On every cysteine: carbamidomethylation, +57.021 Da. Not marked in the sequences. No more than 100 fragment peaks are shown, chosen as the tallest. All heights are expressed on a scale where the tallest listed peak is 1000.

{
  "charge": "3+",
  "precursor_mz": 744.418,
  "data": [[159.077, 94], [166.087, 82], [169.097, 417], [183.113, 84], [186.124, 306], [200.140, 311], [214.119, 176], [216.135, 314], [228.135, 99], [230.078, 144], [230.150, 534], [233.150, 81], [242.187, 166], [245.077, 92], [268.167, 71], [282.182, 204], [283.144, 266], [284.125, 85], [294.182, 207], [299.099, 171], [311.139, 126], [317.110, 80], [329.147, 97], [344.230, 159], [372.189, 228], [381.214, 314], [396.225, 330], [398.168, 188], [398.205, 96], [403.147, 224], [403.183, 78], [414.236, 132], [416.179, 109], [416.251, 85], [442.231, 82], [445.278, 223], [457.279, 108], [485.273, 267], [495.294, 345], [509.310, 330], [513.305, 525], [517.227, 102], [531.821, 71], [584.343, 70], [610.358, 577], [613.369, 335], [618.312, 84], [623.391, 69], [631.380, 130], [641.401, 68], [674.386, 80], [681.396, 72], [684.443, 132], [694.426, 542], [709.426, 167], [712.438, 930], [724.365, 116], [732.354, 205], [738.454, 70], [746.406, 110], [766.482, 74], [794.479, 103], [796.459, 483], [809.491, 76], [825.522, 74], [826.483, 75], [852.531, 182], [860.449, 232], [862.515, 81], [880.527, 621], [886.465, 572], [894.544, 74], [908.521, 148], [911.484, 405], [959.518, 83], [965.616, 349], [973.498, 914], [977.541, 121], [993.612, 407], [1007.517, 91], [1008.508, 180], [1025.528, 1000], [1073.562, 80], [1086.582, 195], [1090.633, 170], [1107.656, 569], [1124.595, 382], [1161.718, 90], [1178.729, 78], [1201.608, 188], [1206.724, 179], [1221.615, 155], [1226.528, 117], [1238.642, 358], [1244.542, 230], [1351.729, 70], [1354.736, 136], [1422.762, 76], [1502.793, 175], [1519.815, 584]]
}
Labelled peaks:
ion	m/z
y1	166.087
y2	294.182
y3	381.214
y4	509.310
y5	610.358
y6	709.426
y7	796.459
y8	911.484
y9	1025.528
y10	1124.595
y11	1238.642
y12	1351.729
y13	1422.762
y14	1519.815
b2	200.140
b4	372.189
b5	485.273
b6	613.369
b7	712.438
b8	809.491
b9	880.527
b10	993.612
b11	1107.656
b12	1206.724
y9-H2O	1007.517
y9-NH3	1008.508
y11-NH3	1221.615
y14-NH3	1502.793
b2-NH3	183.113
b7-H2O	694.426
b9-H2O	862.515
b11-NH3	1090.633
a5	457.279
a7	684.443
a9	852.531
a10	965.616
a12	1178.729
internal PA	169.097
internal KG	186.124
internal NV	214.119
internal KS	216.135
internal IN	228.135
internal ND	230.078
internal TK	230.150
internal LK	242.187
internal VPA	268.167
internal PAI	282.182
internal NDS-H2O	299.099
internal NDS	317.110
internal VND	329.147
internal KSK	344.230
internal PAIN	396.225
internal DSVT	403.183
internal KGDL	414.236
internal VNDS	416.179
internal SVTK	416.251
internal TKSK	445.278
internal PAINV	495.294
Matches:
- AKGDLKVPAINVNDSVTKSKF 99%
Modified residues: none | Chemical formula: C99H167N27O31 | Cleavages seen: 18 of 20 | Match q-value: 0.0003 | Protein's organism: Caenorhabditis elegans | Residues the ladder does not order: A1-K2, G3-D4

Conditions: The sample was obtained from Caenorhabditis elegans. Experimental condition: strain: syp-4::ha(ie29); gfp::cosa-1(meIs8); genotype: HA-tagged SYP-4, GFP-tagged COSA-1; material: meiotic nuclei from germline; time: young adult (48 hours after L1); medium: peptone-enriched nematode growth medium with E. coli OP50; treatment: bait: anti-HA antibody (SYP-4::HA); extract: anti-HA immunoprecipitation, in-gel digestion. The sample was digested using chymotrypsin.